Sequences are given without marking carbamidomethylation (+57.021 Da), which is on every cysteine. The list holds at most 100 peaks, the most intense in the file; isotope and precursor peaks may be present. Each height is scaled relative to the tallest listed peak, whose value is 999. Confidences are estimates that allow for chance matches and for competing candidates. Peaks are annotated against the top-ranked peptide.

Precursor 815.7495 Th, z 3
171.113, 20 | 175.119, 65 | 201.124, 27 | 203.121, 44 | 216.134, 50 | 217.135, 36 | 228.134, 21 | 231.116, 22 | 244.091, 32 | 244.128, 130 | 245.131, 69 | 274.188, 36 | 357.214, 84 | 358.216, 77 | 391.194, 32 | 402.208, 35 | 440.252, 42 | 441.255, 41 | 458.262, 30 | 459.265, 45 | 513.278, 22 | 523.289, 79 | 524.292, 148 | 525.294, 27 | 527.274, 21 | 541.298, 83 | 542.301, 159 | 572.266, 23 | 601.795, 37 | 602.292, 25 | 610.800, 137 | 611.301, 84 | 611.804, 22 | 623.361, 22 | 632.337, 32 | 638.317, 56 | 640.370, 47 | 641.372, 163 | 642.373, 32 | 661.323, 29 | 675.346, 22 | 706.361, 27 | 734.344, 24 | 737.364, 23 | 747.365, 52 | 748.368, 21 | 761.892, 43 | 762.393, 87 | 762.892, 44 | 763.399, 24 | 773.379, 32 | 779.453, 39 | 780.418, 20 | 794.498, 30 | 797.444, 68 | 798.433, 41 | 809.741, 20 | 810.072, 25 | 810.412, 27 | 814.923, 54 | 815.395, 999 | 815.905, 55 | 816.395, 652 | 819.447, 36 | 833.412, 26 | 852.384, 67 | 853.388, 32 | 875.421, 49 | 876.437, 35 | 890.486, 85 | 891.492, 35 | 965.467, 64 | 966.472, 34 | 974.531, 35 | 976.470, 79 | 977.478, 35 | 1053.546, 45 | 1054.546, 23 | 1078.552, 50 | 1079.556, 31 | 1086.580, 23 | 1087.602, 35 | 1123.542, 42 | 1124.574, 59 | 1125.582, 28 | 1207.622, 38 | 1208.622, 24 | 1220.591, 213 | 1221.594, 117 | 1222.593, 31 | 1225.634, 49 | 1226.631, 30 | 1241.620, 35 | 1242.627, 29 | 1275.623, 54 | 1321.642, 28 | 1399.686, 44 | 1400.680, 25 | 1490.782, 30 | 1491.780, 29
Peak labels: [(175.119, "y1"), (228.134, "b2"), (244.128, "y4-NH3²⁺"), (391.194, "y3"), (527.274, "b10²⁺"), (601.795, "y10-H2O²⁺"), (602.292, "y10-H2O²⁺+i"), (610.800, "y10²⁺"), (611.301, "y10²⁺+i"), (611.804, "y10²⁺+2i"), (632.337, "y5"), (661.323, "y11²⁺"), (706.361, "b7"), (747.365, "y6"), (748.368, "y6+i"), (809.741, "parent-H2O³⁺"), (810.072, "parent-H2O³⁺+i"), (810.412, "parent-H2O³⁺+2i"), (819.447, "b8"), (875.421, "y7"), (890.486, "b9"), (891.492, "b9+i"), (976.470, "y8"), (977.478, "y8+i"), (1053.546, "b10"), (1054.546, "b10+i"), (1123.542, "y9"), (1207.622, "b12-H2O"), (1208.622, "b12-H2O+i"), (1220.591, "y10"), (1221.594, "y10+i"), (1222.593, "y10+2i"), (1225.634, "b12"), (1226.631, "b12+i"), (1321.642, "y11")]
Hits:
#1 VQNGHGLIAYATPFTQDQLSER (highly likely, 90%)
Mods: none
Mass error: +7.5 ppm
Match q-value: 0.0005
Order not shown by the fragments: V1-Q2, N3-L7, Q18-L19, S20-E21

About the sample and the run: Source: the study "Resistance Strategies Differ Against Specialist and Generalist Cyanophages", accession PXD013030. Sample conditions: organism: Synechococcus; treatment: cyanophage infection. The proteins were cleaved with trypsin. Instrument = Q Exactive; fragmentation = HCD.